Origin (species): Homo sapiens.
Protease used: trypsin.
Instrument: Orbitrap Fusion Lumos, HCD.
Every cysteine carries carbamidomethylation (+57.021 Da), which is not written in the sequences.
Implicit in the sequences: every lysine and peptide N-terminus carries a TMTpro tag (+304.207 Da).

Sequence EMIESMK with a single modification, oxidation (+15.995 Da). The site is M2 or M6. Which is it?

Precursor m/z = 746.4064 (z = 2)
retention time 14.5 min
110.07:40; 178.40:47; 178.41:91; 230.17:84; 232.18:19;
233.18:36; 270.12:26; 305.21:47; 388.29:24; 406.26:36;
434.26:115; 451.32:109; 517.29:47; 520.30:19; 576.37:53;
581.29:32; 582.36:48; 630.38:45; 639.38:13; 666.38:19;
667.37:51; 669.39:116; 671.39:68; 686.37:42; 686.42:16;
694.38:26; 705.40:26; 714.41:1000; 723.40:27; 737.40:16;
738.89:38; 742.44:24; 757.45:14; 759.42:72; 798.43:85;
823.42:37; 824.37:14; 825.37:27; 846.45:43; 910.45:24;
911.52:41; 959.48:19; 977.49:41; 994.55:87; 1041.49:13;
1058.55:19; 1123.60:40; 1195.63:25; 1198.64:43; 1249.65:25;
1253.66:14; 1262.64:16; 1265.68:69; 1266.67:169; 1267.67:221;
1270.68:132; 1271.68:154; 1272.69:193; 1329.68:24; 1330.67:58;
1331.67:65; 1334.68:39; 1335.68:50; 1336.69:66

Modification at M2 explains y2 at 582.36, y3 at 669.39 and y4 at 798.43; modification at M6 does not. Site = M2; peptide = EM(ox)IESMK.

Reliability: 99%
Ions assigned: 451.32 = y1 | 582.36 = y2 | 669.39 = y3 | 798.43 = y4 | 911.52 = y5 | 1058.55 = y6 | 434.26 = b1 | 581.29 = b2 | 694.38 = b3 | 823.42 = b4 | 910.45 = b5 | 1041.49 = b6 | 994.55 = y6-CH4SO | 517.29 = b2-CH4SO | 630.38 = b3-CH4SO | 759.42 = b4-CH4SO | 846.45 = b5-CH4SO | 977.49 = b6-CH4SO | 406.26 = a1 | 666.38 = a3 | 714.41 = precursor-CH4SO++ | 737.40 = precursor-H2O++ | 305.21 = intact tag